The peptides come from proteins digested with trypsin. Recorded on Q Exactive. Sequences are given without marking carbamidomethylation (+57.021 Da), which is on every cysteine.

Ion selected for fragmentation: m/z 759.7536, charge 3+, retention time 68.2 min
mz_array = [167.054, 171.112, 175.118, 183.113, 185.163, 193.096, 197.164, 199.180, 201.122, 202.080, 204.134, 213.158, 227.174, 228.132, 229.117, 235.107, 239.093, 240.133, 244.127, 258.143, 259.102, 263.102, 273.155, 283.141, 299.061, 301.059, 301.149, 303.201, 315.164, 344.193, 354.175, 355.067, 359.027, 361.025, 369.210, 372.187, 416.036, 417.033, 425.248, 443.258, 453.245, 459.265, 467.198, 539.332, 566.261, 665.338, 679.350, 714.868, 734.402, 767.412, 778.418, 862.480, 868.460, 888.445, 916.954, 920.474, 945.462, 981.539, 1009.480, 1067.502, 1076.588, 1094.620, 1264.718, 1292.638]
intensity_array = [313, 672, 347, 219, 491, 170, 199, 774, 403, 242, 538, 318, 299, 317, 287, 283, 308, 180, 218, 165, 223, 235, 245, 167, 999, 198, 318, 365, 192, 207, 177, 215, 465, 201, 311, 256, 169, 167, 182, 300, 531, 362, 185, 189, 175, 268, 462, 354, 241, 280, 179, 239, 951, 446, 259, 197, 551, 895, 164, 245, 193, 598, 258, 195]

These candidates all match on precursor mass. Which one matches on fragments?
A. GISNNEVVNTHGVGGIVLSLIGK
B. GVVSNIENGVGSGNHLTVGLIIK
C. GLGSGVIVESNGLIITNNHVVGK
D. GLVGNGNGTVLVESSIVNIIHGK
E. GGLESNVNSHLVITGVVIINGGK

C, which is GLGSGVIVESNGLIITNNHVVGK.

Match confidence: 99%
Ions assigned:
b2	171.112
internal GSG	202.080
y2	204.134
b3	228.132
internal LGS-H2O	240.133
internal SGV	244.127
internal LGS	258.143
internal SNG	259.102
internal GSGV	301.149
y3	303.201
b4	315.164
a5	344.193
b5-H2O	354.175
b5	372.187
b6-H2O	453.245
internal TNNH	467.198
y5	539.332
y7	767.412
y8	868.460
y9	981.539
y10	1094.620
y12	1264.718